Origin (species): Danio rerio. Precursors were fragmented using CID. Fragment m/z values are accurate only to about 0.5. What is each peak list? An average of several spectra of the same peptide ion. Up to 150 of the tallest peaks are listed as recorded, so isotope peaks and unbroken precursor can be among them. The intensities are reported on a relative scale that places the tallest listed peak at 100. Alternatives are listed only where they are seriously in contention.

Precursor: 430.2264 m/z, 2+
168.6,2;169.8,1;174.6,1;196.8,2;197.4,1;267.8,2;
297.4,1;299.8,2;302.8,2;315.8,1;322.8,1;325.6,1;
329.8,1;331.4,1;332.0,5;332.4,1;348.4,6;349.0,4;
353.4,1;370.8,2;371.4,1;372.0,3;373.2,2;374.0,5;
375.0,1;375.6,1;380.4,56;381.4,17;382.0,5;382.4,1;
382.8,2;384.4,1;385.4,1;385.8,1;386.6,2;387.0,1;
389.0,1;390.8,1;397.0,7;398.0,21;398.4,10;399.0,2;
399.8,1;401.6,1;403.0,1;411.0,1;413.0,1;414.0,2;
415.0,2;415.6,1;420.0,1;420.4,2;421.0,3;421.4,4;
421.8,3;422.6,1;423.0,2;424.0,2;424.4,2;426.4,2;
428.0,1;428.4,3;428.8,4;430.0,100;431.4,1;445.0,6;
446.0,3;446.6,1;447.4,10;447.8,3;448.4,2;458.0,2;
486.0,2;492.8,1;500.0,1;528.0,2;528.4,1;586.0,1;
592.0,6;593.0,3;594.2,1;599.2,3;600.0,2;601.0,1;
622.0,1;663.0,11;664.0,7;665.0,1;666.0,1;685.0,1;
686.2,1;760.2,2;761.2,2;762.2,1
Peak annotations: 196.8 = b2 | 332.0 = y6^2 | 374.0 = y3 | 375.0 = y3 M+1 | 380.4 = y7^2 | 397.0 = b4-H2O | 445.0 = y4 | 486.0 = b5 | 592.0 = y5 | 663.0 = y6 | 685.0 = b7 | 760.2 = y7
Suggested sequence: VPAM[+15.9949]AAQR - secure
Modified residues: oxidation on M4
Formula: C35H62N12O11S
Bonds covered: 6 of 7
Residues the ladder does not order: A6-Q7